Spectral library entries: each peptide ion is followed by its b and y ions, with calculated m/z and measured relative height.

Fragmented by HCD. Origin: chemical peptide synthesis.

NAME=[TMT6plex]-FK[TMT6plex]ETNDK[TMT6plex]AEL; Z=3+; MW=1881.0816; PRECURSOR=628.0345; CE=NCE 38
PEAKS
132.102 (3) y1
367.752 (11) b2++
377.239 (16) b1
432.273 (38) b3++
482.797 (15) b4++
539.818 (13) b5++
597.332 (100) b6++
689.440 (47) y4
753.432 (16) y9++
775.961 (3) b7++
804.466 (8) y5
918.509 (6) y6
1019.557 (10) y7
1078.630 (1) b5
1148.600 (3) y8
1193.657 (4) b6

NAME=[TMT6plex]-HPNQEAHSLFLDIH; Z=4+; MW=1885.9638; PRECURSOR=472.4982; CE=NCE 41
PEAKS
156.077 (100) y1
184.118 (3) b1++
269.161 (22) y2
289.666 (10) b3++
348.512 (4) b7+++
353.695 (15) b4++
367.229 (69) b1
377.523 (3) b8+++
384.188 (6) y3
418.217 (22) b5++
453.735 (10) b6++
497.272 (4) y4
522.265 (5) b7++
565.781 (6) b8++
578.325 (6) b3
644.340 (4) y5
706.383 (1) b4
835.426 (6) b5
906.463 (9) b6

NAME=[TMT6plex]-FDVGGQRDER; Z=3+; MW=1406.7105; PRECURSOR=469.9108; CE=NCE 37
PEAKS
175.119 (42) y1
288.148 (2) y4++
304.162 (48) y2
352.178 (1) y5++
377.239 (11) b1
380.688 (2) y6++
409.199 (4) y7++
419.188 (11) y3
458.733 (68) y8++
492.266 (100) b2
495.272 (4) b7++
516.247 (7) y9++
552.785 (26) b8++
591.334 (11) b3
617.307 (12) b9++
648.355 (11) b4
705.377 (9) b5
760.370 (4) y6
817.391 (2) y7
833.435 (3) b6

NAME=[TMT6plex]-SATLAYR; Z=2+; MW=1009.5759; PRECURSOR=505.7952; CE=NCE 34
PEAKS
175.119 (94) y1
317.202 (15) b1
338.182 (6) y2
388.239 (12) b2
409.219 (6) y3
489.287 (36) b3
522.303 (5) y4
602.371 (64) b4
623.351 (7) y5
673.408 (100) b5
694.388 (15) y6
836.472 (22) b6

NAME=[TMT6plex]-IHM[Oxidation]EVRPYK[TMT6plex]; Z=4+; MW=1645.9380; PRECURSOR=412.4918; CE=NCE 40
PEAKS
240.660 (27) b2++
314.178 (3) b3++
318.700 (9) y3++
343.254 (100) b1
376.276 (38) y1
378.699 (3) b4++
396.750 (9) y4++
446.284 (40) y5++
480.313 (29) b2
510.806 (26) y6++
539.339 (21) y2
584.323 (1) y7++
636.392 (51) y3

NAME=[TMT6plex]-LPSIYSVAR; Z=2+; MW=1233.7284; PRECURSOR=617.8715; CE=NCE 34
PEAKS
175.119 (29) y1
246.156 (1) y2
343.254 (89) b1
345.224 (2) y3
432.257 (2) y4
446.748 (3) y8++
527.339 (4) b3
595.320 (4) y5
640.423 (15) b4
708.404 (2) y6
795.436 (3) y7
803.486 (5) b5
890.518 (9) b6
892.489 (100) y8
989.587 (4) b7
1060.624 (6) b8

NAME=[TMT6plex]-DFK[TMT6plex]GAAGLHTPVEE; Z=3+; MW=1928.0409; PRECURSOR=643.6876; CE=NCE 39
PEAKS
148.060 (6) y1
277.103 (4) y2
345.197 (19) b1
376.171 (2) y3
425.265 (2) b3++
453.776 (4) b4++
473.224 (8) y4
489.295 (11) b5++
492.266 (2) b2
524.813 (18) b6++
553.324 (100) b7++
574.272 (1) y5
609.866 (67) b8++
678.395 (9) b9++
849.523 (1) b3
891.501 (1) b13++
977.582 (1) b5
1048.619 (3) b6
1105.641 (6) b7
1218.725 (3) b8